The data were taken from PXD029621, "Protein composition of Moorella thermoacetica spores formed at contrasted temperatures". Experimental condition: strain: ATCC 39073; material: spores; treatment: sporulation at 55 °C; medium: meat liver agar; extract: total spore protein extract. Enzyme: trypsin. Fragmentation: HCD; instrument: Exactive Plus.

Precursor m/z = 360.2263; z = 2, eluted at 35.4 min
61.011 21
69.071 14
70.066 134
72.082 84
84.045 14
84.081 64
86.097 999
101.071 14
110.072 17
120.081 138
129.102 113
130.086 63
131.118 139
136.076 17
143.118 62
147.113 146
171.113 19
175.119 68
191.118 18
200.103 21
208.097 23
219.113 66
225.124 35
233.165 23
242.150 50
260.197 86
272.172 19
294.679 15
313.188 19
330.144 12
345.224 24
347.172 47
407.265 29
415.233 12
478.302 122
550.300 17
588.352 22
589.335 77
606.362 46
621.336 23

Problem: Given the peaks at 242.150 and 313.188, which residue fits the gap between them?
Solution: Gap: 71.038 | Match: alanine (A) | Residue mass: 71.037

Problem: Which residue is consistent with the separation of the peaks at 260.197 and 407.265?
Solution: The gap is 147.068, which matches phenylalanine (F), residue mass 147.068.

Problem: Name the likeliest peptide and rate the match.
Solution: ALGAFLK
Confidence: strong
Also possible: LAGAFLK, very weak
The order of two neighbouring residues is in doubt.

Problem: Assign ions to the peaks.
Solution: 84.08 imm(K-NH3); 86.10 imm(L/I); 120.08 imm(F); 129.10 y1-H2O; 130.09 y1-NH3; 143.12 internal-LG-CO; 147.11 y1; 171.11 internal-LG; 191.12 internal-AF-CO; 219.11 internal-AF; 242.15 b3; 260.20 y2; 313.19 b4; 407.27 y3; 478.30 y4

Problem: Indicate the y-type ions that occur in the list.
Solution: y1, y2, y3 and y4.

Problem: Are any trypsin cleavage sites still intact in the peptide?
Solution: No.

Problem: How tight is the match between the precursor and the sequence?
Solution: Calculated m/z: 360.2262; error: +0.4 ppm.